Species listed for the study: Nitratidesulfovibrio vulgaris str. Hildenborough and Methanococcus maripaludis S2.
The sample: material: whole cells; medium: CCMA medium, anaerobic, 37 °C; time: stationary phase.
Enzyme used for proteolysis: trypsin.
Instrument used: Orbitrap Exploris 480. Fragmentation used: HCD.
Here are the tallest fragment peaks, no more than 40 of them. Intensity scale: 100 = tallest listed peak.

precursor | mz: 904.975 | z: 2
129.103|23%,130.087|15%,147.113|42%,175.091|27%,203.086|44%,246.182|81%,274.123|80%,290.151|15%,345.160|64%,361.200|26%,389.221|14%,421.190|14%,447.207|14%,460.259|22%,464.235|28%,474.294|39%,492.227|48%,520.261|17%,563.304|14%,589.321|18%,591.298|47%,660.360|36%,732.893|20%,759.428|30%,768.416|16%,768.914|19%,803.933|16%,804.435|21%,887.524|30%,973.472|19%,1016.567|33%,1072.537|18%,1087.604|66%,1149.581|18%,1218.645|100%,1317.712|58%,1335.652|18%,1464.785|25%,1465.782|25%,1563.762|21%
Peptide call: AMAAFVMAEKVADIDVK
Estimated probability: 99%
Could also be: nothing close
Modifications: none
Chemical formula: C80H133N19O24S2
Share of listed intensity explained: 91%
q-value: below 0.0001
Source protein: F420-dependent methylenetetrahydromethanopterin dehydrogenase (mtd, Q6M099)
Protein positions: 197-213
Peak assignments: y1 147.113, y2 246.182, y4 474.294, y5 589.321, y6 660.360, y7 759.428, y8 887.524, y9 1016.567, y10 1087.604, y11 1218.645, y12 1317.712, y13 1464.785, y13²⁺ 732.893, y14²⁺ 768.416, y15²⁺ 803.933, b2 203.086, b3 274.123, b4 345.160, b5 492.227, b6 591.298, b11 1149.581, b13 1335.652, b15 1563.762, y1-H2O 129.103, y1-NH3 130.087, a2 175.091, a5 464.235, a6 563.304, AAF internal 290.151, AAFV internal 389.221, MAAF internal 421.190, y14²⁺+i 768.914, y15²⁺+i 804.435, y13+i 1465.782